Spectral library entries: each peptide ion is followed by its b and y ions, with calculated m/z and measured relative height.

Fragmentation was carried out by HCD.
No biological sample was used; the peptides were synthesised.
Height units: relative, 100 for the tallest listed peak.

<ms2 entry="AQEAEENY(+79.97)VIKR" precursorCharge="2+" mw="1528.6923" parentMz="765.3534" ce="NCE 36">
<mz>175.119 200.103 303.214 329.146 400.183 416.298 436.723 501.244 515.366 529.225 565.766 601.284 665.806 758.396 872.439 1001.482 1130.524 1201.561 1330.604</mz>
<RelativeIntensity>55.0 100.0 30.0 47.0 7.0 27.0 4.0 6.0 24.0 4.0 5.0 12.0 6.0 24.0 62.0 30.0 41.0 68.0 29.0</RelativeIntensity>
<ann>"y1" "b2" "y2" "b3" "b4" "y3" "y6^2" "y7^2" "y4" "b5" "y8^2" "y9^2" "y10^2" "y5" "y6" "y7" "y8" "y9" "y10"</ann>
</ms2>

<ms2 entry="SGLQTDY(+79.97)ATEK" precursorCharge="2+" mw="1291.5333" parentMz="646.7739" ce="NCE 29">
<mz>145.061 147.113 258.145 276.155 377.203 386.203 403.652 448.240 487.251 518.205 574.747 691.270 806.297 907.344 1017.392 1035.403 1148.487</mz>
<RelativeIntensity>2.0 6.0 24.0 4.0 8.0 10.0 2.0 7.0 3.0 13.0 6.0 14.0 28.0 100.0 12.0 7.0 2.0</RelativeIntensity>
<ann>"b2" "y1" "b3" "y2" "y3" "b4" "y6^2" "y4" "b5" "y8^2" "y9^2" "y5" "y6" "y7" "b9" "y8" "y9"</ann>
</ms2>

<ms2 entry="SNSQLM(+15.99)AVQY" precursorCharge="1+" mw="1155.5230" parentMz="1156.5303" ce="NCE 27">
<mz>202.082 289.114 310.140 409.208 417.173 530.257 627.281 677.292 740.365 748.329 847.398 975.456</mz>
<RelativeIntensity>8.0 4.0 22.0 6.0 24.0 47.0 27.0 47.0 13.0 98.0 100.0 30.0</RelativeIntensity>
<ann>"b2" "b3" "y2" "y3" "b4" "b5" "y5" "b6" "y6" "b7" "b8" "b9"</ann>
</ms2>

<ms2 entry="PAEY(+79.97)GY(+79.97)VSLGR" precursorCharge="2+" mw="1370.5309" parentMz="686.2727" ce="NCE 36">
<mz>169.097 175.119 232.140 298.140 345.224 432.257 531.325 537.706 541.169 774.355 831.376 841.221 1074.406 1274.485</mz>
<RelativeIntensity>96.0 93.0 67.0 47.0 22.0 67.0 53.0 7.0 19.0 10.0 100.0 11.0 58.0 40.0</RelativeIntensity>
<ann>"b2" "y1" "y2" "b3" "y3" "y4" "y5" "y8^2" "b4" "y6" "y7" "b6" "y8" "y10"</ann>
</ms2>

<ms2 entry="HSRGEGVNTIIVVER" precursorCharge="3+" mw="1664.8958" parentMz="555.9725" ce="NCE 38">
<mz>175.119 225.098 284.135 304.162 312.646 362.180 381.199 403.230 419.202 438.221 469.726 502.298 526.268 567.263 615.382 624.285 721.410 723.353 728.466 764.926 829.514 837.396 938.444 943.557 1051.528</mz>
<RelativeIntensity>55.0 4.0 2.0 8.0 11.0 15.0 3.0 23.0 45.0 2.0 22.0 54.0 3.0 5.0 100.0 16.0 1.0 16.0 20.0 5.0 10.0 16.0 7.0 5.0 2.0</RelativeIntensity>
<ann>"y1" "b2" "b5^2" "y2" "b6^2" "b7^2" "b3" "y3" "b8^2" "b4" "b9^2" "y4" "b10^2" "b5" "y5" "b6" "y13^2" "b7" "y6" "y14^2" "y7" "b8" "b9" "y8" "b10"</ann>
</ms2>